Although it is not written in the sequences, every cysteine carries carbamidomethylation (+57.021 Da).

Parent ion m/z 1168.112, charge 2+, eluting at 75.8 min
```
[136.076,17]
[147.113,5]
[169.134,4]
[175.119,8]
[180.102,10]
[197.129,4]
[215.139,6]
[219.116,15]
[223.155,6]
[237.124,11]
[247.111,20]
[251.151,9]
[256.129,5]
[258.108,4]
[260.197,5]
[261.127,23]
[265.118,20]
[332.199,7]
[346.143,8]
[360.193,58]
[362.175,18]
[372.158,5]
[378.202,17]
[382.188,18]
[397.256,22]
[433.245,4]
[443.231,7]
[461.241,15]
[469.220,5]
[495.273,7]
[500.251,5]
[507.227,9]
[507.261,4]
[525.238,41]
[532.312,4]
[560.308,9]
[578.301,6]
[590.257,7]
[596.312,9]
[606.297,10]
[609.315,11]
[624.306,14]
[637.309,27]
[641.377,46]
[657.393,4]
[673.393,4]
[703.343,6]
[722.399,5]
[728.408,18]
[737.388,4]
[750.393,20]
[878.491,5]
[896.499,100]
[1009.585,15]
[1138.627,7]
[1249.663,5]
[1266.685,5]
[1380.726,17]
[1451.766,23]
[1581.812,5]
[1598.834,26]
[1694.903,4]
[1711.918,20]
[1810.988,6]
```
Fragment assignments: 147.113 (y1); 260.197 (y2); 397.256 (y3); 641.377 (y5); 728.408 (y6); 896.499 (y8); 1009.585 (y9); 1138.627 (y10); 1266.685 (y11); 1380.726 (y12); 1451.766 (y13); 1598.834 (y14); 1711.918 (y15); 1810.988 (y16); 265.118 (b2); 378.202 (b3); 525.238 (b4); 624.306 (b5); 737.388 (b6); 878.491 (y8-H2O); 1249.663 (y11-NH3); 1581.812 (y14-NH3); 1694.903 (y15-NH3); 247.111 (b2-H2O); 360.193 (b3-H2O); 461.241 (b4-CH4SO); 507.227 (b4-H2O); 560.308 (b5-CH4SO); 606.297 (b5-H2O); 673.393 (b6-CH4SO); 237.124 (a2); 596.312 (a5); 197.129 (internal-TI-H2O); 215.139 (internal-TI); 223.155 (internal-HI-CO); 251.151 (internal-HI); 256.129 (internal-PAS); 258.108 (internal-QE); 261.127 (internal-IM[+15.9949]); 332.199 (internal-LFA); 362.175 (internal-TIM[+15.9949]); 382.188 (internal-PFH); 469.220 (internal-SPFH); 495.273 (internal-PFHI); 500.251 (internal-PASPF); 507.261 (internal-M[+15.9949]VLF); 637.309 (internal-PASPFH); 136.076 (imm. Y)
Possible peptides:
  YTIM[+15.9949]VLFANQEIPASPFHIK (99%)
PTMs: oxidation on M4; Molecular formula: C110H167N25O29S; Calculated mass: 2334.2082 Da; From protein: Filamin-C (FLNC, Q14315); Position in protein: 841-860; Observed mass: 2334.209 Da

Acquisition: The sample analysed here came from Homo sapiens. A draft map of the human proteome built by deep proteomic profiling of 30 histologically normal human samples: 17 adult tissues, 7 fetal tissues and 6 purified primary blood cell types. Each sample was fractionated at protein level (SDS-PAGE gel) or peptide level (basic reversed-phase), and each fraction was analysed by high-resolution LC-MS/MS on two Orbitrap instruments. Sample conditions: clinical group: histologically normal; time: fetal; material: heart; extract: SDS-PAGE gel protein fractionation; method: gel fractionation, LTQ Orbitrap Velos; fraction: 05. Digest: trypsin. The data were collected using HCD fragmentation.